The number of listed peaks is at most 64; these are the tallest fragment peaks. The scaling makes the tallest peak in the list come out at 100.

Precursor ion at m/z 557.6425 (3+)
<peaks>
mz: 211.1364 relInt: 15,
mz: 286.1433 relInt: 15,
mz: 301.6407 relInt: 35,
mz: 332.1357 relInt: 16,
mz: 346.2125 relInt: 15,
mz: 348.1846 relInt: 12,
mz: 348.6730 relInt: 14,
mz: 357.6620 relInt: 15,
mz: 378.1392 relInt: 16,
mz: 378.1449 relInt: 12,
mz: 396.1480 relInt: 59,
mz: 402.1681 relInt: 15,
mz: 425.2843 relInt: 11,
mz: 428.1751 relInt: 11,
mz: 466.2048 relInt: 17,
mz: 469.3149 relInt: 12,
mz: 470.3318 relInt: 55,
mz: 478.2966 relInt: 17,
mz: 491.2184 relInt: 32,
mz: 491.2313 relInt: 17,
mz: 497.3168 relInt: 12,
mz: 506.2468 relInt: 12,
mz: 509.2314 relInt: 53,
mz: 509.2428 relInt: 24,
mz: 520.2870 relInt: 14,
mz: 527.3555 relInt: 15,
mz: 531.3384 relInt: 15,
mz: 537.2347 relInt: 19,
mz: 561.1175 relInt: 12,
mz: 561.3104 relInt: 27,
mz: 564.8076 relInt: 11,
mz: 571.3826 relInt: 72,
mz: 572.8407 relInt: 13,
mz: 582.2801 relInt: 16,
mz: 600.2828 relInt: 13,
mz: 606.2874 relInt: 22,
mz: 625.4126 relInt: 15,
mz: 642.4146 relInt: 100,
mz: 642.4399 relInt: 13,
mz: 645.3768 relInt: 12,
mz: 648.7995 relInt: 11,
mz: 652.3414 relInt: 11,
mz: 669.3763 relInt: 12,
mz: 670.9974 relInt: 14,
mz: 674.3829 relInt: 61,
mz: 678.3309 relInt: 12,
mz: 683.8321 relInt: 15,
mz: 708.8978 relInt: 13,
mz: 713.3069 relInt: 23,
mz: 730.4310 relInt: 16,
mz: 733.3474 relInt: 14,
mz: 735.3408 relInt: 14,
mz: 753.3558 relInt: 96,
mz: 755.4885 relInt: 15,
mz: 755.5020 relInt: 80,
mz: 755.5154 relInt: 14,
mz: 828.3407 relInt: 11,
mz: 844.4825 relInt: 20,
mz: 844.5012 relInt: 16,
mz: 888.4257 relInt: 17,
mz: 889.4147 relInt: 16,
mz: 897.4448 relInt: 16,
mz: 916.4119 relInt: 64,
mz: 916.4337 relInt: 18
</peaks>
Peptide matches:
1) EEHIPFYIATPLLK 99%
Mods: none
Formula: C81H123N17O21
Calculated mass: 1669.9079 Da
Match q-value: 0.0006
Protein match: Ribose 1,5-bisphosphate isomerase (NEF87_003641, A0ABY6HXR0)
Residues: 227-240
Taxon: Candidatus Lokiarchaeum
Stretches of unproven order: E1-H3, P11-K14
Peak assignments:
470.3318: y4
571.3826: y5
642.4146: y6
755.5020: y7
396.1480: b3
509.2314: b4
606.2874: b5
753.3558: b6
916.4119: b7
572.8407: y10-H2O(2+)
378.1392: b3-H2O
491.2313: b4-H2O
735.3408: b6-H2O
506.2468: b8-H2O(2+)
888.4257: a7

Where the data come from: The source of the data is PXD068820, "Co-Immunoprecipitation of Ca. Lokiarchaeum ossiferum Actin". The biological material was derived from Candidatus Lokiarchaeum ossiferum. Experimental condition: material: formaldehyde-crosslinked cell lysate; treatment: IgG beads (control); extract: immunoprecipitation, on-bead digest. The proteins were cleaved with trypsin. The spectra were recorded on timsTOF HT.